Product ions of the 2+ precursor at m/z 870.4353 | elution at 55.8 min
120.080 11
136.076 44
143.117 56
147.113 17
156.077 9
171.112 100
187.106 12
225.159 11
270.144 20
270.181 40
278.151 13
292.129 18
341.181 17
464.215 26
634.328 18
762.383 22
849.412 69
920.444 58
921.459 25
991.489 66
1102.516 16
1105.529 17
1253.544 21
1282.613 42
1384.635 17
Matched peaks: imm Y (136.08), a2+ (143.12), y1+ (147.11), b2+ (171.11), internal VS (187.11), b3+ (270.18), y2+ (278.15), internal YQ (292.13), y4+ (464.22), y6+ (634.33), y8+ (762.38), y9+ (849.41), y10+ (920.44), y11+ (991.49), y12-NH3+ (1102.52), y13+ (1282.61)
What it could be:
1. AVVSTYQAASGAGLDAMK: secure, 99%
PTMs: none | Chemical formula: C74H122N20O26S | Error: +0.0 ppm | Bond coverage: 11 of 17 | Source protein: Semialdehyde dehydrogenase NAD-binding domain-containing protein (PANT1444_LOCUS19411, A0A7S0I1P1) | Organism: Phaeocystis antarctica | Residues whose order the peaks leave open: A1-V2, S4-T5, Y6-Q7, G11-A12, G13-L14, D15-A16

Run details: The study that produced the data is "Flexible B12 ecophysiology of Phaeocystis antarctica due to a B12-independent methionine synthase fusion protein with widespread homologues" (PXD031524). Sample organism: Phaeocystis antarctica. The digest was prepared with trypsin. The instrument was Q Exactive.